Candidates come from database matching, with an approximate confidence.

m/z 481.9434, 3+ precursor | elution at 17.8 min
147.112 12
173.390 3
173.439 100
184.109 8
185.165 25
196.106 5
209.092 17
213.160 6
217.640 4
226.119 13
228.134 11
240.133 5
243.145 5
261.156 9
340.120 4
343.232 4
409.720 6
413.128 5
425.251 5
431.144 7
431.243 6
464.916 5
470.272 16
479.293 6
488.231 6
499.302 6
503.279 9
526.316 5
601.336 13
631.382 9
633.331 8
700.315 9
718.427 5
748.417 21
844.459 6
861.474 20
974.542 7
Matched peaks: 147.112 [y1] | 226.119 [b2-NH3] | 228.134 [GAV internal] | 243.145 [b2] | 261.156 [y2] | 431.243 [y7 2+] | 470.272 [b5] | 488.231 [TEKE internal] | 503.279 [y4] | 601.336 [y11 2+] | 631.382 [y5] | 861.474 [y7] | 974.542 [y8]
First choice: NKGAVITEKEINK
Confidence: high
Alternatives: none close
PTMs: none
Elemental formula: C62H110N18O21
Theoretical neutral mass: 1442.8093 Da
Error: -0.6 ppm
Explained intensity: 33%
Cleavages seen: 7 of 12
Species: Clostridioides difficile
Neutral mass: 1442.808 Da

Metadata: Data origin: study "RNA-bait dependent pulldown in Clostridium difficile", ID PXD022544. Species of origin: Clostridioides difficile 630. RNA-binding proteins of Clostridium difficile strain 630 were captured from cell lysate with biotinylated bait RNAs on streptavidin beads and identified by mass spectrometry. Recorded for this sample: strain: 630; material: cell lysate; extract: RNA-bait pull-down eluate (streptavidin beads). Proteins were digested with trypsin. Fragmentation: HCD; instrument: Orbitrap Fusion.